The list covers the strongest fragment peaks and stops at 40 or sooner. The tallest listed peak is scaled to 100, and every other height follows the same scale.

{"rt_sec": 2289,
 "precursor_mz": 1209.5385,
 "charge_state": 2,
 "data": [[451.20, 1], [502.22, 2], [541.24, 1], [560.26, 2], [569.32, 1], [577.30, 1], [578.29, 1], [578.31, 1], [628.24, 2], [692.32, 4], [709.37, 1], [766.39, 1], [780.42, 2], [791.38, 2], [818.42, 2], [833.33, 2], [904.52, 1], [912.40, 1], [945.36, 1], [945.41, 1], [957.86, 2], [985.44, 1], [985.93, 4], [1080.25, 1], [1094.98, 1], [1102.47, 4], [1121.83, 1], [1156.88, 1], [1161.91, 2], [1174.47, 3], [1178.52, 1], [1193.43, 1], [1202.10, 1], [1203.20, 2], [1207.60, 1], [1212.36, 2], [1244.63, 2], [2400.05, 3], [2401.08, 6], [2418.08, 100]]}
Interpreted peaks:
mz,ion
577.30,y6
692.32,y7
791.38,y8
1244.63,y12
985.44,y19++
1102.47,y21++
945.41,b8
1174.47,b11
560.26,y6-NH3
578.29,b5-H2O
2418.08,parent
Peptide matches:
- ITSFFSM[+15.9949]DGGDPDQIVDQGTGSK	strong, 90%
Chemical formula: C102H156N26O40S
Theoretical neutral mass: 2417.0693 Da
Share of listed intensity explained: 71%
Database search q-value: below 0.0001
Protein: Aminoacyl-histidine dipeptidase (CCNA_03127, A0A0H3CE08)
Location: 204-226
Species: Caulobacter vibrioides
Observed mass: 2417.062 Da
Residues the ladder does not order: I1-T2, S3-F4, F5-D8, G9-D11, P12-I15, Q18-K23

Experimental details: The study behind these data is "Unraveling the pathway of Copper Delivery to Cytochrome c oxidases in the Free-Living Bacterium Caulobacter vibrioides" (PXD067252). The material is from Caulobacter vibrioides NA1000. Sample conditions: strain: NA1000; material: whole cells. The peptides result from digestion with trypsin. The experiment used timsTOF Pro as its mass spectrometer.